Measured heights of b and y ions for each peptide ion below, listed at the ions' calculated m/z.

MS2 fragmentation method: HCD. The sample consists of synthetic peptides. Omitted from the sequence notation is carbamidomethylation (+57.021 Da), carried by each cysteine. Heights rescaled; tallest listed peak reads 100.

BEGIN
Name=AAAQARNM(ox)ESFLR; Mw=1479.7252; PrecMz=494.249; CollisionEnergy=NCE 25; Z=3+
m/z, norm. int. [%], assignment
143.081, 18.0, b_2
214.119, 5.0, b_3
342.177, 2.0, b_4
435.271, 2.0, y_3
522.303, 6.0, y_4
534.766, 7.0, y_8 2+
570.285, 39.0, y_9 2+
634.314, 40.0, y_10 2+
651.346, 3.0, y_5
669.833, 100.0, y_11 2+
705.351, 17.0, y_12 2+
END

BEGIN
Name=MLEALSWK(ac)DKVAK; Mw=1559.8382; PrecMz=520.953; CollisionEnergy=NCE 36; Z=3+
m/z, norm. int. [%], assignment
147.113, 44.0, y_1
218.150, 43.0, y_2
245.132, 39.0, b_2
317.218, 30.0, y_3
365.727, 2.0, y_6 2+
374.174, 11.0, b_3
445.313, 25.0, y_4
458.766, 25.0, y_7 2+
502.282, 50.0, y_8 2+
558.824, 24.0, y_9 2+
560.340, 38.0, y_5
594.343, 22.0, y_10 2+
658.864, 21.0, y_11 2+
672.355, 3.0, b_11 2+
715.406, 12.0, y_12 2+
730.446, 64.0, y_6
916.525, 52.0, y_7
1003.557, 100.0, y_8
1116.641, 22.0, y_9
1187.678, 15.0, y_10
END

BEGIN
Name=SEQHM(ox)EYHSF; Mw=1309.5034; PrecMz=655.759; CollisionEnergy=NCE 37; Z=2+
m/z, norm. int. [%], assignment
166.086, 100.0, y_1
217.082, 76.0, b_2
253.118, 72.0, y_2
390.177, 84.0, y_3
482.199, 96.0, b_4
529.703, 49.0, b_8 2+
553.241, 24.0, y_4
629.235, 26.0, b_5
758.277, 82.0, b_6
921.341, 59.0, b_7
END